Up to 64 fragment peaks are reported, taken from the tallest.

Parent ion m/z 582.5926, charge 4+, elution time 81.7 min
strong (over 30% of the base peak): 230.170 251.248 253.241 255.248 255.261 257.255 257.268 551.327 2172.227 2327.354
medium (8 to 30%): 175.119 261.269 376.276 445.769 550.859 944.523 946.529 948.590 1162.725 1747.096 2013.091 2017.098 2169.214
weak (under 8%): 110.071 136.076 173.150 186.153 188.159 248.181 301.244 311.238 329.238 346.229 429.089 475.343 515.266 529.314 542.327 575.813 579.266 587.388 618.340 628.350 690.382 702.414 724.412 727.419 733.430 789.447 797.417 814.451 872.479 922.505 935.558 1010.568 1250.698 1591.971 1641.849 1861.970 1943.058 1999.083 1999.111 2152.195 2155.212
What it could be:
1) [+229.1629]-VK[+229.1629]FDEC[+57.0215]K[+229.1629]EEVK[+229.1629]	high
Precursor error: +1.5 ppm
Source protein: Ran-specific GTPase-activating protein (A0A3Q2GFB6)
Species: Cyprinodon variegatus
Observed mass: 2326.341 Da
Assignments: 376.28 y1, 475.34 y2, 733.43 y4, 690.38 y7 2+, 1641.85 y9, 1999.11 y10, 329.24 b1, 948.59 b4, 618.34 b9 3+, 789.45 b7-NH3 2+, 301.24 a1, 2327.35 precursor, 230.17 tag ion

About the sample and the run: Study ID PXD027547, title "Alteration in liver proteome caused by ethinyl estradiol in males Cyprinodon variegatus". Derived from Cyprinodon variegatus. Experimental condition: run type: fraction series; material: liver; sex: male; TMT mix: 5 ethinyl estradiol 100 ng/L pools and 5 solvent control (DMSO) pools; time: 7 days exposure. Proteins were cut into peptides with trypsin. Measurements were performed with LTQ Orbitrap Elite as the instrument.